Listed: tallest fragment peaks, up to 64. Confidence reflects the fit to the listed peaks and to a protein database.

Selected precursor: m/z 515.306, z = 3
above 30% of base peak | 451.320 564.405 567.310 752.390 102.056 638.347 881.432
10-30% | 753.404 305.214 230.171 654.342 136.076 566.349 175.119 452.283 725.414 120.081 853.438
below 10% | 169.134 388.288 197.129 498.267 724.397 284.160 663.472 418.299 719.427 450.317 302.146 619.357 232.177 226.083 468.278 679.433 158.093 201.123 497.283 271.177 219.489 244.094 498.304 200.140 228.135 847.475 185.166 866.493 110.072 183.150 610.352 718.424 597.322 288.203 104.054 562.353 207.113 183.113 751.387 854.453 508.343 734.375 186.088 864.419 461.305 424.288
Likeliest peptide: [TMTpro]-FDANEVIK[TMTpro]
Confidence: 99%
Elemental formula: C58[13C]14H116N12[15N]4O20
Calculated monoisotopic mass: 1542.8903 Da
Bond coverage: 7 of 7
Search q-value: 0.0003
Assignments:
451.320 → y1
564.405 → y2
567.310 → b2
752.390 → b4
102.056 → imm(E)
638.347 → b3
881.432 → b5
305.214 → cleaved tag
452.283 → b1
120.081 → imm(F)
853.438 → a5
724.397 → a4
663.472 → y3
226.083 → internal NE-H2O
158.093 → internal AN-CO
244.094 → internal NE
610.352 → a3
734.375 → b4-H2O
186.088 → internal AN
424.288 → a1

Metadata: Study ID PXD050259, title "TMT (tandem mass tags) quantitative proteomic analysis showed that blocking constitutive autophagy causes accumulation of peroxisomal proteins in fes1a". Origin (species): Arabidopsis thaliana. Proteolysis was carried out with trypsin. Fragmentation: HCD; instrument: Q Exactive HF.